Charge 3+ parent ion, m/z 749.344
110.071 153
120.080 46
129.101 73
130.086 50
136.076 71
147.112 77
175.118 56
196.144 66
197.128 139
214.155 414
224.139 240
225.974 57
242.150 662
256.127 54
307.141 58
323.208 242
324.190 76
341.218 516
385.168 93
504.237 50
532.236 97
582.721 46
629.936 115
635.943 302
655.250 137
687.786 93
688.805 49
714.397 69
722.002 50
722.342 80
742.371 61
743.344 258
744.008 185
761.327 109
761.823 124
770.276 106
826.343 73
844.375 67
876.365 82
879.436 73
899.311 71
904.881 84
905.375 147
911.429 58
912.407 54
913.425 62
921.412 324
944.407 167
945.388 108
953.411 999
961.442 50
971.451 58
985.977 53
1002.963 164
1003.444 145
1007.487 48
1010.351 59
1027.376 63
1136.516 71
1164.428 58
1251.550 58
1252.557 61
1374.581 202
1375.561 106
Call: QLVPGTEFPLHQEN(+0.98)SNM(+15.99)C(+57.02)K
P(correct): 98%
Modified residues: deamidation on N14, oxidation on M17 and carbamidomethylation on C18
Theoretical neutral mass: 2245.0144 Da
Matched intensity: 68%
Bonds covered: 13 of 18
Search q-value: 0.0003
Residues the ladder does not order: Q1-L2, T6-E7, P9-L10, S15-M17
Peak assignments: 110.071 is immonium H, 120.080 is immonium F, 129.101 is y1-H2O, 130.086 is y1-NH3, 147.112 is y1, 197.128 is int. VP, 214.155 is a2, 224.139 is b2-H2O, 242.150 is b2, 256.127 is int. PGT, 307.141 is y2, 323.208 is b3-H2O, 324.190 is b3-NH3, 341.218 is b3, 385.168 is int. PGTE, 532.236 is int. PGTEF, 582.721 is y9^2, 655.250 is y5, 687.786 is y11^2, 743.344 is parent-H2O^3, 761.327 is y12^2, 761.823 is y12^2+i, 770.276 is y6, 876.365 is y14^2, 899.311 is y7, 904.881 is y15^2, 905.375 is y15^2+i, 944.407 is y16-H2O^2, 953.411 is y16^2, 961.442 is b17-H2O^2, 1010.351 is y8-NH3, 1027.376 is y8, 1164.428 is y9, 1374.581 is y11

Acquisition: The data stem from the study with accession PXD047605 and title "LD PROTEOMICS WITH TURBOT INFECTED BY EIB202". The material is from Scophthalmus maximus. Sample conditions: material: liver lipid droplets; time: 48 hours post-injection; treatment: PBS injection (control). The proteins were cleaved with trypsin. Acquisition details: instrument Q Exactive HF, fragmentation HCD.